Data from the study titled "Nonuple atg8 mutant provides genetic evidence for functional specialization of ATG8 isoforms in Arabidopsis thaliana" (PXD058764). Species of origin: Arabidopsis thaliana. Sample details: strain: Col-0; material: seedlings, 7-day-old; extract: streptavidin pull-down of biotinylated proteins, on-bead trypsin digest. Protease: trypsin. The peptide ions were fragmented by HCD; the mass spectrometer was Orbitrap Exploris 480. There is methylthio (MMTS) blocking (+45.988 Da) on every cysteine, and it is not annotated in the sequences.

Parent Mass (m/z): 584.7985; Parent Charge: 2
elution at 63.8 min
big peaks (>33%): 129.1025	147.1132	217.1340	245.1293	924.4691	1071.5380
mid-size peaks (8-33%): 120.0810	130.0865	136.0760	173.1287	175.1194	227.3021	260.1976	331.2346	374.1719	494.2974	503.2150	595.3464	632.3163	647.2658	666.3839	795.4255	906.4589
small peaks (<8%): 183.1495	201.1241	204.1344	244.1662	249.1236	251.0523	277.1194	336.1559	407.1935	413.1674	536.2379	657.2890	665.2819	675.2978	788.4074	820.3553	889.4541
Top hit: PFEEATYALK
How sure: almost certain
Close rivals: none
Mass error: +1.1 ppm | Share of listed intensity explained: 84% | Backbone bonds with an ion: 9 of 9 | From protein: Peptidyl-prolyl cis-trans isomerase Pin1 (PIN1, Q9SL42) | Residues: 89-98 | Observed mass: 1167.582 Da | Residues the ladder does not order: none
Assignments: 120.0810 (imm F); 129.1025 (y1-H2O); 130.0865 (y1-NH3); 136.0760 (imm Y); 147.1132 (y1); 217.1340 (a2); 245.1293 (b2); 249.1236 (int(FE-CO)); 260.1976 (y2); 277.1194 (int(FE)); 331.2346 (y3); 336.1559 (int(ATY)); 374.1719 (b3); 407.1935 (int(ATYA)); 494.2974 (y4); 503.2150 (b4); 595.3464 (y5); 657.2890 (b6-H2O); 666.3839 (y6); 675.2978 (b6); 795.4255 (y7); 820.3553 (b7-H2O); 906.4589 (y8-H2O); 924.4691 (y8); 1071.5380 (y9)